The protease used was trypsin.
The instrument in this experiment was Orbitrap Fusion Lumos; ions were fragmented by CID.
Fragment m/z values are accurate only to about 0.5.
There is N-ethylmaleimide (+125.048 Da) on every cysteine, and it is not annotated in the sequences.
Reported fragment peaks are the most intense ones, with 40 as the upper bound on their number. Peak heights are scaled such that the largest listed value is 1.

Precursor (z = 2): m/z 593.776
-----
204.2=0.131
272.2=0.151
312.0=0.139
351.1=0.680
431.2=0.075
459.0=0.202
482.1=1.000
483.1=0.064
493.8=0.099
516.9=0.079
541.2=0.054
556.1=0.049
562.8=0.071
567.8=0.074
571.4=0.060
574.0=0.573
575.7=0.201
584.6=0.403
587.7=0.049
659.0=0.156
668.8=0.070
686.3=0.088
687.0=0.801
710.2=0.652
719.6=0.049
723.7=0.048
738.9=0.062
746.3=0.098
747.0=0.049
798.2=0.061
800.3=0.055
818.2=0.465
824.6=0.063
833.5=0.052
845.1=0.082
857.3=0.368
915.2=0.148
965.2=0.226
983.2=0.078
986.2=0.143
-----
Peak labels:
y3 +FGK 351.1
y4 +M 482.1
y6 +DI 710.2
y7 +F 857.3
y8 +E 986.2
y8^2+ 493.8
b8 983.2
b3-18 312.0
b4-18 459.0
b5-18 574.0
b7-18 818.2
b8-18 965.2
parent-18^2+ 584.6
y4 13C 483.1
Call: EAEFDIMFGK (near certain, 99%)
Mods: none
Share of listed intensity explained: 64%
Neutral mass: 1185.537 Da